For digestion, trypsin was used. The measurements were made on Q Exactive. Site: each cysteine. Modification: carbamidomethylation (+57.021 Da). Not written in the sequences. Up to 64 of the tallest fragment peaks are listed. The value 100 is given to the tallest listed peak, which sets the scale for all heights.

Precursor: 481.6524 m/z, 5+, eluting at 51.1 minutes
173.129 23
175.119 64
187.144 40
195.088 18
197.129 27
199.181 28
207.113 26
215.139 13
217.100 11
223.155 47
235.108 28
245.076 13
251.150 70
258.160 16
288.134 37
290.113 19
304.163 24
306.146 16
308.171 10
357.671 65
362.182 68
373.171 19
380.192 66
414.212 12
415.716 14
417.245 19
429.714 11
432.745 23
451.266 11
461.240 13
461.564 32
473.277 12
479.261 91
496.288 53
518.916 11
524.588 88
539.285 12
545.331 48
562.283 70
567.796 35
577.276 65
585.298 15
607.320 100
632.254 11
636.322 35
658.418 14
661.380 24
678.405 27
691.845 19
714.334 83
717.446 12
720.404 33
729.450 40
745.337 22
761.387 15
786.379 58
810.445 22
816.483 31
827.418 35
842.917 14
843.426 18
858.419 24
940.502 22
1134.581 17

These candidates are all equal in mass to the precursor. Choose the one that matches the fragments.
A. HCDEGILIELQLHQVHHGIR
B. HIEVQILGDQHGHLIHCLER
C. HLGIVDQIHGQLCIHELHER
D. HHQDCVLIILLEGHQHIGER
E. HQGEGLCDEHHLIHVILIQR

Option B: HIEVQILGDQHGHLIHCLER. In terms of matched b and y ions, the counts are 1 for A, 22 for B, 4 for C, 2 for D and 1 for E.

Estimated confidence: 99%
Peak labels: y1 175.12, internal-HG 195.09, a2 223.16, b2 251.15, y2 304.16, internal-GHL 308.17, y5 2+ 357.67, b3-H2O 362.18, b3 380.19, y6 2+ 414.21, y3 417.25, a4 451.27, b4 479.26, y13 3+ 524.59, y8 2+ 539.29, y14 3+ 562.28, y9 2+ 567.80, y4 577.28, b5 607.32, y10 2+ 636.32, y11-NH3 2+ 691.85, y5 714.33, b6 720.40, y13 2+ 786.38, y6 827.42, y14 2+ 842.92, y14 2+ isotope 843.43, y7 940.50, y9 1134.58